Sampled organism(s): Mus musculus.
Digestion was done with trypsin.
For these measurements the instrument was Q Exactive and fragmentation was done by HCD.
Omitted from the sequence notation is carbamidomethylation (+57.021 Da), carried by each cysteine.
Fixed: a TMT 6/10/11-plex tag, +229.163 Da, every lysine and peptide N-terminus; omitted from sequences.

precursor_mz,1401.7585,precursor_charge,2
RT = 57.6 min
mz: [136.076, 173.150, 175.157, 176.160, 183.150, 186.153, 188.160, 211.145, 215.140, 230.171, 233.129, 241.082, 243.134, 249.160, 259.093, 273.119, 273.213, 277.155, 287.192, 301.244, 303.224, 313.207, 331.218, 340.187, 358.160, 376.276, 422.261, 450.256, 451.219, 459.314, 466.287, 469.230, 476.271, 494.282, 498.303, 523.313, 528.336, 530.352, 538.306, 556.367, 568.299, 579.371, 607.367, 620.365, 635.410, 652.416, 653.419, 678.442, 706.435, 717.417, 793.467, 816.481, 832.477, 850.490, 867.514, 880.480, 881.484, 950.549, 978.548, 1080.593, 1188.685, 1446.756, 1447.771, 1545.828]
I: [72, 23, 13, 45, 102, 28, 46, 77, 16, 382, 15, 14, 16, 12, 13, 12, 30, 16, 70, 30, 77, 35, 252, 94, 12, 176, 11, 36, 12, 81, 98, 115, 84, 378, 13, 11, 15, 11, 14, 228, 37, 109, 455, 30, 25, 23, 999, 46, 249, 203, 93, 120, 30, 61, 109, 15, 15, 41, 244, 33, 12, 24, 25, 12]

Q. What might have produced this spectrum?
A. TYLVSGQPLEEVITYYPPM[+15.9949]K - 99%

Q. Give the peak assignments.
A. 136.076 -> imm Y | 183.150 -> internal-PL-CO | 211.145 -> internal-PL | 215.140 -> internal-IT | 230.171 -> tag ion | 241.082 -> internal-EE-H2O | 243.134 -> internal-LE | 249.160 -> internal-YL-CO | 259.093 -> internal-EE | 273.119 -> internal-SGQ | 277.155 -> internal-YL | 303.224 -> a1 | 331.218 -> b1 | 340.187 -> internal-PLE | 358.160 -> internal-EEV | 376.276 -> y1 | 459.314 -> y2-CH4SO | 466.287 -> a2 | 469.230 -> internal-PLEE | 476.271 -> b2-H2O | 494.282 -> b2 | 523.313 -> y2 | 556.367 -> y3-CH4SO | 568.299 -> internal-PLEEV | 579.371 -> a3 | 607.367 -> b3 | 620.365 -> y3 | 653.419 -> y4-CH4SO | 678.442 -> a4 | 706.435 -> b4 | 717.417 -> y4 | 793.467 -> b5 | 816.481 -> y5-CH4SO | 832.477 -> b6-H2O | 850.490 -> b6 | 880.480 -> y5 | 881.484 -> y5 isotope | 950.549 -> a7 | 978.548 -> b7 | 1080.593 -> y7-CH4SO | 1188.685 -> b9 | 1545.828 -> b12

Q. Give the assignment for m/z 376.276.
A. m/z 376.276 is assigned as y1, that is, the last residue (K), charge 1+.

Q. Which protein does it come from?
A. Prostaglandin E synthase 2 (Ptges2, Q8BWM0), residues 173 to 192.